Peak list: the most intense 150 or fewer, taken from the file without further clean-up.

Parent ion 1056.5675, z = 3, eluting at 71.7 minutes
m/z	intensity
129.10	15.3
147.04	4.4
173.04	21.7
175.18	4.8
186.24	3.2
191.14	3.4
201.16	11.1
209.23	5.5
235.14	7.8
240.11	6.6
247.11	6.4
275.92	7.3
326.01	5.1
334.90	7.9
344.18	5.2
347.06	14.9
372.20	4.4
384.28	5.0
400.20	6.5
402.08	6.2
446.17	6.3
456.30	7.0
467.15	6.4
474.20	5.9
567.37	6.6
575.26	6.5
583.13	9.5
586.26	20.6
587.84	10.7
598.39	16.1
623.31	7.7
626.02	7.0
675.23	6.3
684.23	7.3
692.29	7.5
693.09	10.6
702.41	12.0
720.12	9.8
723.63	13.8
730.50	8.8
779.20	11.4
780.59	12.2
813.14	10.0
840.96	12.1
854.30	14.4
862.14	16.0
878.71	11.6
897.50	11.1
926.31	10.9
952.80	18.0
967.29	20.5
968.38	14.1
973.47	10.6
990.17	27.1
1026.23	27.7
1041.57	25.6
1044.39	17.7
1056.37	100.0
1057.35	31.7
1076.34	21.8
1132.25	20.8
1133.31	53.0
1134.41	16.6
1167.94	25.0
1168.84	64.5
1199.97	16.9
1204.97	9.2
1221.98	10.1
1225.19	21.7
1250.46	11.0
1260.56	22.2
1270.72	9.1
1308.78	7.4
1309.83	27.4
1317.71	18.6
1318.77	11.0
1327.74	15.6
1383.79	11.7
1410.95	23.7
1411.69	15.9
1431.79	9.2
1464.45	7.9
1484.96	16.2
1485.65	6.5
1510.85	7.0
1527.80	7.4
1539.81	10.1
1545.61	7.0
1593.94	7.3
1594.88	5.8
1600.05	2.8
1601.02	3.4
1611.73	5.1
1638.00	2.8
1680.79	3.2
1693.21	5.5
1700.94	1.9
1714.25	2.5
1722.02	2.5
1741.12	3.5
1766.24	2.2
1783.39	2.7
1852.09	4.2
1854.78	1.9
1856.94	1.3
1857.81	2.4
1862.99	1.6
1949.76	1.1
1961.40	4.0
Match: SIFGEDALANVSIEKPIHLGPEAPVTGHIR
Confidence in the match: 98%
Theoretical neutral mass: 3166.6775 Da
Explained intensity: 28%
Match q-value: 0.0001
Protein match: Coatomer subunit beta (copb1.L, Q6GNR5)
Protein positions: 906-935
Organism: Xenopus laevis
Order taken from the database: S1-F3, G4-E5, N10-V11, S12-I13, K15-I17, H18-L19, E22-V25, T26-I29
Peak identities: a2+ at 173.04, y1+ at 175.18, y11++ at 567.37, y5+ at 583.13, b7+ at 720.12, b21+++ at 730.50, y25+++ at 878.71, y17++ at 926.31, b18-NH3++ or b18-H2O++ at 952.80, y18-H2O++ at 973.47, y19++ at 1026.23, y10+ at 1076.34, y21++ at 1132.25, y11+ at 1133.31, y11+ isotope at 1134.41, y22++ at 1167.94, y24++ at 1260.56, y25++ at 1317.71, y13+ at 1383.79, y27++ at 1410.95, b28-H2O++ at 1431.79, y16+ at 1722.02

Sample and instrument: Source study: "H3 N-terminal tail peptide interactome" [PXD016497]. Derived from Xenopus laevis. Experimental condition: material: egg extract; extract: biotinylated H3.3 N-terminal tail peptide pull-down, streptavidin beads. Cleavage enzyme: trypsin. Instrument and fragmentation method: Orbitrap Fusion, HCD. Expect fragment mass errors of up to 0.5 m/z.